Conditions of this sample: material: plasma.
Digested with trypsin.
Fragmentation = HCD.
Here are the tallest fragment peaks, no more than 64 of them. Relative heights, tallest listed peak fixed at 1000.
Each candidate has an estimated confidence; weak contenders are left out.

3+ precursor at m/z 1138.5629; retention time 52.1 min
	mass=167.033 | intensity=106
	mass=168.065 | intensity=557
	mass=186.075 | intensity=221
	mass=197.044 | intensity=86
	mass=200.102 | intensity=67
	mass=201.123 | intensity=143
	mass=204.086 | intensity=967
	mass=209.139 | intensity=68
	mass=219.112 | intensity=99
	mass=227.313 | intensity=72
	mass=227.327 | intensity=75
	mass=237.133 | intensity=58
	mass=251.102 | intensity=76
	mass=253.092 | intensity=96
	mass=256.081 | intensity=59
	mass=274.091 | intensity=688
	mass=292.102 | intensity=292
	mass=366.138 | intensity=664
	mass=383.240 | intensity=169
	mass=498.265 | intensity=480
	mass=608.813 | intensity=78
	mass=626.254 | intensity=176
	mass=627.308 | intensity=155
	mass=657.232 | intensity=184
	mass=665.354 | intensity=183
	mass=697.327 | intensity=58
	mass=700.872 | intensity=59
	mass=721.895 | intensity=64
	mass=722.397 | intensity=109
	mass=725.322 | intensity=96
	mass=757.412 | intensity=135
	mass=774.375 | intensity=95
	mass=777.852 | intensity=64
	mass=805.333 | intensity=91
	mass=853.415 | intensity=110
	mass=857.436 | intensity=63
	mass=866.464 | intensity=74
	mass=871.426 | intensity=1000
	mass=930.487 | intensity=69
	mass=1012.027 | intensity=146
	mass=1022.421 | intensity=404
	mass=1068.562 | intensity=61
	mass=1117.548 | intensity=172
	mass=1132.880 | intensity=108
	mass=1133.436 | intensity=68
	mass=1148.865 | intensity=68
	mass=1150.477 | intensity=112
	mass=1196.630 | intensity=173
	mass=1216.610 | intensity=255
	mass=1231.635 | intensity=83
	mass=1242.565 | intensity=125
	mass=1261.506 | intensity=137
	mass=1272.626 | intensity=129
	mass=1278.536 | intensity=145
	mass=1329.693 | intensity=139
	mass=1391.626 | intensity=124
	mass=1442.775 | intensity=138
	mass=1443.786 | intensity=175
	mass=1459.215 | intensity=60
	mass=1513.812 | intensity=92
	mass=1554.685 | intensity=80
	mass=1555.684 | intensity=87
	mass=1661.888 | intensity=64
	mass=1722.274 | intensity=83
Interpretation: DLGEENFKALVLIAFAQYLQQC(triox)PFEDHVK (0.90)
Formula: C155H233N37O48S
Theoretical neutral mass: 3412.6649 Da
Precursor error: +0.6 ppm
Matched intensity: 56%
Bonds covered: 17 of 28
Stretches of unproven order: D1-F7, K8-L10, F15-A16, H27-K29
Ion assignments: 383.240 (y3), 498.265 (y4), 627.308 (y5), 774.375 (y6), 871.426 (y7), 1022.421 (y8), 1150.477 (y9), 1278.536 (y10), 1391.626 (y11), 1554.685 (y12), 777.852 (y12++), 805.333 (b7), 1117.548 (b10), 1216.610 (b11), 608.813 (b11++), 1329.693 (b12), 665.354 (b12++), 1442.775 (b13), 721.895 (b13++), 1513.812 (b14), 757.412 (b14++), 866.464 (b16++), 930.487 (b17++), 1012.027 (b18++), 1068.562 (b19++), 1196.630 (b21++), 853.415 (y7-H2O), 1261.506 (y10-NH3), 201.123 (a2), 1132.880 (prec-NH3+++), 200.102 (int. AQ), 209.139 (int. HV-CO), 219.112 (int. AF), 237.133 (int. HV), 253.092 (int. DH), 626.254 (int. PFEDH), 725.322 (int. PFEDHV), 722.397 (b13++ M+1), 1443.786 (b13 M+1), 1555.684 (y12 M+1)